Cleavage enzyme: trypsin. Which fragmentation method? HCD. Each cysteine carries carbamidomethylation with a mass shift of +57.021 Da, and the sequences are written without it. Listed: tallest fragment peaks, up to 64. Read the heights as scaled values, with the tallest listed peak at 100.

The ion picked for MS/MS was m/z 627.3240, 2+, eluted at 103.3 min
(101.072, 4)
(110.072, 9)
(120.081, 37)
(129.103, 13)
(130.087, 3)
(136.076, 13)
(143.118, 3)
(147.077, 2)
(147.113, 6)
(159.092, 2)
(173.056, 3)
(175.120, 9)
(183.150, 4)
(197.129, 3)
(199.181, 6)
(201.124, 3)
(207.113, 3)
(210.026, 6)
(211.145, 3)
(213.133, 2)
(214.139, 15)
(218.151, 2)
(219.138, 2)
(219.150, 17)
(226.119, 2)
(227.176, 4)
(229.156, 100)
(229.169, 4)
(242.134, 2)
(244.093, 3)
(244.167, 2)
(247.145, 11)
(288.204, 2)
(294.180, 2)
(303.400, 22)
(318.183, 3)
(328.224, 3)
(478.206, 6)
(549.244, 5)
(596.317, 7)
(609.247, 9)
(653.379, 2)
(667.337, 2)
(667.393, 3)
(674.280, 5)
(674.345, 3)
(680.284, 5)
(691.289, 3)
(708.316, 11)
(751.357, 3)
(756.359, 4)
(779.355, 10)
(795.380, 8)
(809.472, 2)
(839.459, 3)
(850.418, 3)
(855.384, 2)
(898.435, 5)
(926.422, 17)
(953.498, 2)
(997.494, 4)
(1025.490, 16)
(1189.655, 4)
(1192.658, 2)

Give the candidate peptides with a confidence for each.
FVAPNHEMVPL
Match probability: 0.98

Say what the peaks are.
Imm-H = 110.07 | Imm-F = 120.08 | int. VP = 197.13 | y2-H2O = 211.15 | a2 = 219.15 | y2 = 229.16 | b2 = 247.15 | b3 = 318.18 | y3 = 328.22 | int. PNHE = 478.21 | int. PNHEM = 609.25 | int. PNHEMV = 708.32 | b7 = 795.38 | b8 = 926.42 | a9 = 997.49 | b9 = 1025.49

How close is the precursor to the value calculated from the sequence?
The error is +4.8 ppm relative to the theoretical m/z of 627.3210.

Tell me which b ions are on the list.
b2, b3, b7, b8 and b9.

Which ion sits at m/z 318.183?
That peak, m/z 318.183, is b3: the first 3 residues (FVA), charge 1+.

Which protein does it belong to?
Enoyl-[acyl-carrier-protein] reductase, mitochondrial (Mecr, Q9V6U9), residues 320 to 330.